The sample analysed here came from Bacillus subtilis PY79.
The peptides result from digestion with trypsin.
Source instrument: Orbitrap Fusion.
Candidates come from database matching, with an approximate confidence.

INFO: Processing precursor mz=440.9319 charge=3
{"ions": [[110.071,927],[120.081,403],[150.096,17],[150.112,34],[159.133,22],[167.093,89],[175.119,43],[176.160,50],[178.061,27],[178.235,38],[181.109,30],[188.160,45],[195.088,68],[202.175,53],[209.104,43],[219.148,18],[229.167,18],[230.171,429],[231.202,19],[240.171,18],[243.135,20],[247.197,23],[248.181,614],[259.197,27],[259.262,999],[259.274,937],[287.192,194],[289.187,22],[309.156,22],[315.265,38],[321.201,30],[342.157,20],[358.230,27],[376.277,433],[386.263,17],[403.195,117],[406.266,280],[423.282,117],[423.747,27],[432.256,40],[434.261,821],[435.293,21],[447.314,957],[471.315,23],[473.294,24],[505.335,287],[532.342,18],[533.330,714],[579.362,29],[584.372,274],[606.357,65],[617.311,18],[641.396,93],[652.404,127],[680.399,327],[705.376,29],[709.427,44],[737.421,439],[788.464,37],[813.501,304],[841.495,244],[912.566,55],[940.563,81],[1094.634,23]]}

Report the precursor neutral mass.
Take the m/z, subtract 1.00728, multiply what remains by 3, and you get 1319.774 Da.

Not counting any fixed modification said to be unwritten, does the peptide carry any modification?
Yes. Reportable: a TMT 6/10/11-plex tag on the N-terminus and a TMT 6/10/11-plex tag on K8.

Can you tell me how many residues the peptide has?
It contains 8 residues.

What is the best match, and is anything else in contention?
[TMT6plex]-GFVFGHAK[TMT6plex]
Confidence in the match: 0.99
Lower-ranked matches: none

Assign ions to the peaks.
- y2, 447.314
- imm(H), 110.071
- b2, 434.261
- b3, 533.330
- b5, 737.421
- y1, 376.277
- tag ion, 230.171
- imm(F), 120.081
- b4, 680.399
- a3, 505.335
- a2, 406.266
- y3, 584.372
- b1, 287.192
- a4, 652.404
- y4, 641.396
- internal-GH-28, 167.093
- internal-GH, 195.088
- a5, 709.427
- internal-HA, 209.104
- y5, 788.464
- internal-HA-28, 181.109
- y4^2, 321.201
- a1, 259.197
- internal-FGH, 342.157

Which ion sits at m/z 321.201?
Ion: y4^2. m/z: 321.201. Corresponds to the last 4 residues (GHAK), charge 2+.

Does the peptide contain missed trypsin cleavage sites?
Missed cleavages: none.

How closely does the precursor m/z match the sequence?
Calculated m/z 440.9325 implies an error of -1.3 ppm.

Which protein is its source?
Uncharacterized protein YcsD (ycsD, P42961), residues 104 to 111.